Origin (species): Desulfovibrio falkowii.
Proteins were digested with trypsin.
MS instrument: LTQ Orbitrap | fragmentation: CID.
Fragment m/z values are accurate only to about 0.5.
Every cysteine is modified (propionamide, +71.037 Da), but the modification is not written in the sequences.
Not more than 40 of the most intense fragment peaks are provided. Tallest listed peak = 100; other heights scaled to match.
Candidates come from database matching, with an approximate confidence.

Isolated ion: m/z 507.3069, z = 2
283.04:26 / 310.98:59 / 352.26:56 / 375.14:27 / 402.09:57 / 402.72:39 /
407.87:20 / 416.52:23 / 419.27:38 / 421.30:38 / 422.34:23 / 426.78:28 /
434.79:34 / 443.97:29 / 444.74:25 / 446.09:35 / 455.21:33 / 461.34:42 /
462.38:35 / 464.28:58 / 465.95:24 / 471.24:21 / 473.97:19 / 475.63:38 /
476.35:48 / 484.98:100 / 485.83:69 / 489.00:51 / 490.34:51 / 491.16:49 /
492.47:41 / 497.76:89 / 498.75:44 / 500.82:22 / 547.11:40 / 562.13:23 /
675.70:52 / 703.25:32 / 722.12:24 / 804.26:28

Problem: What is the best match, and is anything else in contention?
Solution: PIKKGDTVR (almost certain, 98%)

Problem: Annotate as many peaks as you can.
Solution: 375.14 is y3; 490.34 is y4; 547.11 is y5

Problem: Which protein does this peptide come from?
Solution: Peptidyl-prolyl cis-trans isomerase (Defa_07230, A0ABQ0E697), residues 2 to 10.

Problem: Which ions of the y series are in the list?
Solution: y3, y4 and y5.

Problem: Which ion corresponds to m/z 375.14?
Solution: The ion at m/z 375.14 is y3, corresponding to the last 3 residues (TVR), charge 1+.